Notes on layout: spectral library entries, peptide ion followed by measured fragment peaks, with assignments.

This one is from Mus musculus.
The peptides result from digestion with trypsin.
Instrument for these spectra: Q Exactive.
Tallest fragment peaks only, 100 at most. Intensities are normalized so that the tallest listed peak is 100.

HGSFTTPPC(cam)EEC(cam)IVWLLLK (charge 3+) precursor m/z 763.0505
101.07,5
102.06,13 <imm(E)>
103.05,8
110.07,31 <imm(H)>
120.08,100 <imm(F)>
129.10,25 <y1-H2O>
130.06,11
130.09,17 <y1-NH3>
132.08,5
133.04,12 <imm(C(cam))>
136.08,20
141.10,9
147.11,32 <y1>
155.08,5
157.13,18
159.09,38 <imm(W)>
169.10,10
173.13,25
175.12,16
183.15,21
185.13,16
187.11,8
195.09,38 <b2>
199.18,7
201.12,26
211.14,12
212.10,6
212.14,6
219.15,8
227.17,7
229.12,14
229.15,16
230.10,7
234.10,5
242.19,6 <y2-H2O>
246.13,6
258.09,7
258.14,9
260.20,21 <y2>
268.17,10
272.18,6
274.12,8
276.15,7
282.12,9 <b3>
286.15,14
290.08,7
298.14,17
300.17,13
327.15,6
339.20,8
355.14,6 <int PPC(cam)>
371.17,6
373.19,9 <int C(cam)IV>
373.28,19 <y3>
387.13,5 <int PC(cam)E>
399.24,13 <int IVW>
413.25,8 <int WLL>
429.19,7 <b4>
434.76,8
456.19,7 <int TPPC(cam)>
484.19,14 <int PPC(cam)E>
486.36,10 <y4>
508.24,6
512.22,13 <b5-H2O>
512.32,8 <int IVWL>
516.17,7 <int PC(cam)EE>
550.71,21
559.27,6 <int C(cam)IVW>
569.24,12
571.39,11
587.26,9
595.26,24
599.82,5
603.29,7 <a6>
609.29,6
613.23,12 <int PPC(cam)EE>
613.27,36 <b6-H2O>
631.28,35 <b6>
634.78,8
672.45,14 <y5>
673.33,10
682.25,5
700.43,11
701.29,6
756.36,9
771.51,10 <y6>
828.92,8 <y13++>
864.35,8
868.52,53
884.59,5 <y7>
912.44,7
963.41,8
969.57,6
971.56,9
985.41,13 <b9>
1008.58,13
1015.52,6
1026.59,33
1099.61,7
1125.65,8
ID confidence: 0.99